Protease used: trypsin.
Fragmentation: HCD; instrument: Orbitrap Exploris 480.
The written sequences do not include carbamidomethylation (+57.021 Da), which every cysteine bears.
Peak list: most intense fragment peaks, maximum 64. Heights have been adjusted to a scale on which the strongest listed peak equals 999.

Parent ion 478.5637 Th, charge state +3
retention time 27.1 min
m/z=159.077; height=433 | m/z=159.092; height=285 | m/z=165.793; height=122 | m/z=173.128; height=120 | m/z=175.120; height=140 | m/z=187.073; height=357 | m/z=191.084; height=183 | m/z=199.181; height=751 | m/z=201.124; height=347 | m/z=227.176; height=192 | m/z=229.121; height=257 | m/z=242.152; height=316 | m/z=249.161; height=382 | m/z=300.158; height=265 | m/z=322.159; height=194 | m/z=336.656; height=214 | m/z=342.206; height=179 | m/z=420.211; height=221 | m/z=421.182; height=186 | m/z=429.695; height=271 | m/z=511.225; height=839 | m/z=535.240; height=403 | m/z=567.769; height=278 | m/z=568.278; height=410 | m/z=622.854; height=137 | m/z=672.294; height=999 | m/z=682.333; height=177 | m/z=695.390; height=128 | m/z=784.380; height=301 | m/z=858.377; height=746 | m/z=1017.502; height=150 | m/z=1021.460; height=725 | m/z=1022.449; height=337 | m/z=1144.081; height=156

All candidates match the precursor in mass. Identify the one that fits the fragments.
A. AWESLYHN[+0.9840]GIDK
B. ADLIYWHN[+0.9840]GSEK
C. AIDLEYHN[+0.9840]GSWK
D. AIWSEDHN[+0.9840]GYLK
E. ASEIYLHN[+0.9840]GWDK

Chosen: B (ADLIYWHN[+0.9840]GSEK). The counts of b and y ions that match are 0 for A, 10 for B, 3 for C, 0 for D and 1 for E.

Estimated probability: 0.99
Ions assigned:
mz,ion
159.077,a2
159.092,W immonium
187.073,b2
199.181,internal LI-CO
201.124,internal DL-CO
227.176,internal LI
229.121,internal DL
300.158,b3
336.656,y6(2+)
342.206,internal DLI
420.211,y4
421.182,y7-NH3(2+)
429.695,y7(2+)
511.225,y8(2+)
535.240,y5
567.769,y9(2+)
672.294,y6
858.377,y7
1021.460,y8